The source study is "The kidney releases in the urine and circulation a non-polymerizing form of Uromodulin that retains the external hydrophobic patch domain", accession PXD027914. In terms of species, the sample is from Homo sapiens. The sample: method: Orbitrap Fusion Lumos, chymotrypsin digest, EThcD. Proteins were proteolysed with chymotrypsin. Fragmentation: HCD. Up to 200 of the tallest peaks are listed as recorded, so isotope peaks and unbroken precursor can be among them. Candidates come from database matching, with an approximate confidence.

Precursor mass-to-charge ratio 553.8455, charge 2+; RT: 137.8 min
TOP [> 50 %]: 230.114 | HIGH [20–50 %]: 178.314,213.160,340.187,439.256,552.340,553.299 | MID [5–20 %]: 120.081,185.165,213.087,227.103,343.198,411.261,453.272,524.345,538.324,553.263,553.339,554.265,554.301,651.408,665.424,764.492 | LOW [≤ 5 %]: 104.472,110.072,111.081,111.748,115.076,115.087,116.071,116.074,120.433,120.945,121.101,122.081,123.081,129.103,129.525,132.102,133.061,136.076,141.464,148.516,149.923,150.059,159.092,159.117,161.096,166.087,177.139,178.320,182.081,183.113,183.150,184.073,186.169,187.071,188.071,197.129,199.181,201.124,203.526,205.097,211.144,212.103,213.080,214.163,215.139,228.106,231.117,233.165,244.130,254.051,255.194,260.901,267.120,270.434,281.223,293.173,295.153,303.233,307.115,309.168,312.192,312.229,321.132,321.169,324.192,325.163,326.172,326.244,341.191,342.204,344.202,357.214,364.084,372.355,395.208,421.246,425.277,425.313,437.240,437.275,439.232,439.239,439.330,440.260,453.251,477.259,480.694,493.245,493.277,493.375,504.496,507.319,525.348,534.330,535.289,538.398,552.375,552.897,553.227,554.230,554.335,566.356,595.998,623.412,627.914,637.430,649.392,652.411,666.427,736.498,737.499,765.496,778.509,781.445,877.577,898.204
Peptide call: VIIPELVLPN 0.99
Formula: C53H91N11O14
Calculated mass: 1105.6747 Da
Precursor error: +1.6 ppm
Matched intensity: 58%
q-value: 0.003
Taxon: Homo sapiens
Residues whose order the peaks leave open: V1-I2, P4-L6
Ion assignments: y1 at 133.061 | IP-CO internal at 183.150 | a2 at 185.165 | a2+i at 186.169 | IP internal at 211.144 | y2-H2O at 212.103 | y2-NH3 at 213.087 | b2 at 213.160 | b2+i at 214.163 | PE internal at 227.103 | PE internal+i at 228.106 | y2 at 230.114 | y2+i at 231.117 | ELV-H2O internal at 324.192 | y3-NH3 at 326.172 | b3 at 326.244 | IPE internal at 340.187 | IPE internal+i at 341.191 | ELV internal at 342.204 | y3 at 343.198 | y3+i at 344.202 | PELV internal at 439.256 | PELV internal+i at 440.260 | IIPE internal at 453.272 | b5-H2O at 534.330 | y5-NH3 at 538.324 | PELVL internal at 552.340 | a6 at 637.430 | PELVLP internal at 649.392 | b6 at 665.424 | b6+i at 666.427 | a7 at 736.498 | b7 at 764.492 | b7+i at 765.496 | y7 at 781.445 | b8 at 877.577